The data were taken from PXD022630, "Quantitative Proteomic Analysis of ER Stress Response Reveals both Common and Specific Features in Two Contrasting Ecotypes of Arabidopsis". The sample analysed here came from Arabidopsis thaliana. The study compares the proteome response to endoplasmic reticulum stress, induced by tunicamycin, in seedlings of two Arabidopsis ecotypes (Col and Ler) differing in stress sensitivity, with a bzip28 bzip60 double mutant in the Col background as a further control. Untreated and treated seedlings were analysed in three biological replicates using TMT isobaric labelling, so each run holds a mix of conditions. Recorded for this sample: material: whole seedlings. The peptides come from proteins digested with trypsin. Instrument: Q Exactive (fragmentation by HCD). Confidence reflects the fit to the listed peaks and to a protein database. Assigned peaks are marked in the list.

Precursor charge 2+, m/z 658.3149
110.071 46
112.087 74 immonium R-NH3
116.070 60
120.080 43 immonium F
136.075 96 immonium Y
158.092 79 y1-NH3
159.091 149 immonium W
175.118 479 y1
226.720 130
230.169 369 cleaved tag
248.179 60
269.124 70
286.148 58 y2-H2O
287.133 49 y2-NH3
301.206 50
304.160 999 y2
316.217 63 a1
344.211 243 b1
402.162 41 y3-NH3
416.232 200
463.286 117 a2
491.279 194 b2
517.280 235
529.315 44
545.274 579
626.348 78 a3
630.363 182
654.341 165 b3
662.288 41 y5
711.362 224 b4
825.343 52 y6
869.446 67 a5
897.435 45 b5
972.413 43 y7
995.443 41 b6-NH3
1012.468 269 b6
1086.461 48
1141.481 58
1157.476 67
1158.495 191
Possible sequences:
  [TMT6plex]-NFYGWDER - confident
Modified residues: a TMT 6/10/11-plex tag on the N-terminus; Chemical formula: C58[13C]4H83N14[15N]O17; Precursor mass error: -3.3 ppm; Explained intensity: 67%; Bonds covered: 7 of 7; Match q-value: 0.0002